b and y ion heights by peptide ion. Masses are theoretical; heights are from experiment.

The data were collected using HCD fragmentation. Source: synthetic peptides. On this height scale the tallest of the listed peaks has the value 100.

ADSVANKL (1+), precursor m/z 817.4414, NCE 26
260.197 38 y2
374.240 100 y3
444.209 37 b5
445.277 72 y4
558.252 43 b6
631.377 82 y6
686.347 45 b7

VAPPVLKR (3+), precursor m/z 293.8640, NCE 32
171.113 7 b2
175.119 35 y1
303.214 5 y2
306.713 21 y5^2
355.240 10 y6^2
416.298 27 y3
515.366 25 y4
612.419 100 y5
709.472 2 y6

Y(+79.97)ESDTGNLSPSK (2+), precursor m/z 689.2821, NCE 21
147.113 4 y1
234.145 5 y2
331.198 85 y3
373.080 70 b2
418.230 65 y4
460.112 9 b3
503.246 4 y10^2
531.314 10 y5
567.767 3 y11^2
575.138 8 b4
645.357 6 y6
676.186 15 b5
702.378 29 y7
733.208 2 b6
803.426 25 y8
847.251 6 b7
918.453 24 y9
960.335 34 b8
1005.485 100 y10
1047.367 28 b9
1134.527 2 y11
1231.451 1 b11

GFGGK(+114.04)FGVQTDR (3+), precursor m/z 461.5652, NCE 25
175.119 13 y1
205.097 34 b2
260.130 7 y4^2
262.119 6 b3
290.146 8 y2
309.664 4 y5^2
319.140 2 b4
383.188 1 b7^2
391.194 45 y3
411.709 4 y7^2
432.722 2 b8^2
519.252 92 y4
532.778 43 y8^2
561.278 35 b5
589.799 100 y10^2
618.321 12 y5
663.333 1 y11^2
675.342 47 y6
708.346 5 b6
765.368 11 b7
822.410 41 y7
864.436 6 b8

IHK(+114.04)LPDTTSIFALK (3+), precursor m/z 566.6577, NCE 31
147.113 30 y1
251.150 61 b2
260.197 22 y2
303.690 4 b4^2
331.234 21 y3
352.216 7 b5^2
390.237 6 y7^2
409.730 19 b6^2
460.253 15 b7^2
478.302 50 y4
493.288 39 b3
510.777 5 b8^2
546.800 34 y10^2
554.293 6 b9^2
591.386 39 y5
606.372 55 b4
678.419 100 y6
684.370 5 b11^2
776.430 9 b13^2
779.466 70 y7
792.941 10 y13^2
818.452 16 b6
880.514 43 y8
919.500 6 b7
995.541 19 y9
1092.594 33 y10

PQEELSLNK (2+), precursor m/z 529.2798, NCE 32
147.113 30 y1
226.119 82 b2
261.156 36 y2
355.161 19 b3
374.240 12 y3
461.272 22 y4
480.753 6 y8^2
484.204 20 b4
574.356 17 y5
597.288 16 b5
684.320 14 b6
703.398 25 y6
832.441 100 y7
911.447 8 b8
960.500 54 y8

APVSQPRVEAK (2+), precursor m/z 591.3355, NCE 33
147.113 15 y1
169.097 47 b2
218.150 30 y2
268.166 17 b3
347.193 2 y3
355.198 8 b4
446.261 1 y4
457.756 10 y8^2
482.764 6 b9^2
483.256 10 b5
507.291 11 y9^2
518.283 2 b10^2
555.817 100 y10^2
602.362 2 y5
699.415 67 y6
736.410 2 b7
827.473 17 y7
835.478 2 b8
914.505 96 y8
964.521 31 b9
1013.574 48 y9
1035.558 9 b10
1110.627 5 y10

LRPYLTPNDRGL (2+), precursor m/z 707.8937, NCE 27
132.102 9 y1
189.123 3 y2
270.192 91 b2
345.224 66 y3
460.251 2 y4
530.309 2 b4
573.301 32 y10^2
574.294 2 y5
613.836 44 b10^2
642.346 7 b11^2
651.352 83 y11^2
671.347 18 y6
744.440 19 b6
772.395 12 y7
885.479 7 y8
955.536 3 b8
1070.563 34 b9
1145.595 100 y10